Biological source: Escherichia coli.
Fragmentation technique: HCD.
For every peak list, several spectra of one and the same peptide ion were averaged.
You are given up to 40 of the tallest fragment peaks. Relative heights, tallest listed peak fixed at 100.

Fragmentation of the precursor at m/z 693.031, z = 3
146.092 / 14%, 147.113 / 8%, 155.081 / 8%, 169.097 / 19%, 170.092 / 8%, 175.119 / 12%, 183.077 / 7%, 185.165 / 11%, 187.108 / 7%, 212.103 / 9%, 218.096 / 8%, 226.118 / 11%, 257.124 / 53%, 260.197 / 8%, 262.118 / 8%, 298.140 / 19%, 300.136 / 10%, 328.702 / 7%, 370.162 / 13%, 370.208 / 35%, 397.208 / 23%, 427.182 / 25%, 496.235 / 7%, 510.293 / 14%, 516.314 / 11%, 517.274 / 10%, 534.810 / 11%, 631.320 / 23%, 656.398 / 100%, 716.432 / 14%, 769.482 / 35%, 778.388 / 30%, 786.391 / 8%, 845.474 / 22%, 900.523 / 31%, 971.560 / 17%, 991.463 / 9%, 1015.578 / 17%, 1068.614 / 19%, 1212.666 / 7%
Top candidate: (+57.02)-AQIFNFSSGPAMLPAEVLK
P(correct): 99%
Matched intensity: 73%
Bond coverage: 13 of 18
Source protein: Phosphoserine aminotransferase (serC, P23721)
Position in protein: 2-20
Taxon: Escherichia coli
Fragment assignments:
147.113  y1
260.197  y2
656.398  y6
328.702  y6^2
769.482  y7
900.523  y8
971.560  y9
1068.614  y10
534.810  y10^2
1212.666  y12
257.124  b2
370.208  b3
517.274  b4
631.320  b5
778.388  b6
991.463  b9-18
155.081  internal GP
169.097  internal PA
226.118  internal GPA
262.118  internal FN
298.140  internal PAE
300.136  internal PAM
397.208  internal PAEV
510.293  internal PAEVL